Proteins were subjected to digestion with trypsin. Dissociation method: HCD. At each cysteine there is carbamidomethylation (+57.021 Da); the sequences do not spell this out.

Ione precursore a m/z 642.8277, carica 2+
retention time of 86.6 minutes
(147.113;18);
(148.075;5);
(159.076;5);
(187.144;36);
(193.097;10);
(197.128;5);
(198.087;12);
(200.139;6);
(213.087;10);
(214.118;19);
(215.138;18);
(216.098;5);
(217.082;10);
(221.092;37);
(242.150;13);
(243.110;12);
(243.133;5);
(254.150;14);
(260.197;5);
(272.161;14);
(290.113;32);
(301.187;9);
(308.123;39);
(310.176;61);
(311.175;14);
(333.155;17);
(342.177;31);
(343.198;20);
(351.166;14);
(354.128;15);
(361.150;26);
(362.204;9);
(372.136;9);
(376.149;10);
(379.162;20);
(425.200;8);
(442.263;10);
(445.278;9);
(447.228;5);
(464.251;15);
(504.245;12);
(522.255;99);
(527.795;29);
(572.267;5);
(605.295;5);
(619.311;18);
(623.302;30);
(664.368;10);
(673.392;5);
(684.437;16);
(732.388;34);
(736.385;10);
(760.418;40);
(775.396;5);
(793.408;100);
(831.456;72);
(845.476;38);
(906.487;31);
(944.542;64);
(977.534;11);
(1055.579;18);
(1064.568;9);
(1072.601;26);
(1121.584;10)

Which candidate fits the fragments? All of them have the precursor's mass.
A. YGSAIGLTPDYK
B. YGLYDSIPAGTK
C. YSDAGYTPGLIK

A

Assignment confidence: 99%
What each peak is:
- 147.113: y1
- 310.176: y2
- 425.200: y3
- 522.255: y4
- 623.302: y5
- 736.385: y6
- 793.408: y7
- 906.487: y8
- 977.534: y9
- 1064.568: y10
- 1121.584: y11
- 221.092: b2
- 308.123: b3
- 379.162: b4
- 504.245: y4-18
- 605.295: y5-18
- 775.396: y7-18
- 290.113: b3-18
- 361.150: b4-18
- 193.097: a2
- 351.166: a4
- 159.076: internal SA
- 187.144: internal LT-28
- 197.128: internal LT-18
- 198.087: internal GSA-18
- 213.087: internal PD
- 215.138: internal LT
- 216.098: internal GSA
- 242.150: internal AIG
- 254.150: internal SAI-18
- 272.161: internal SAI
- 376.149: internal PDY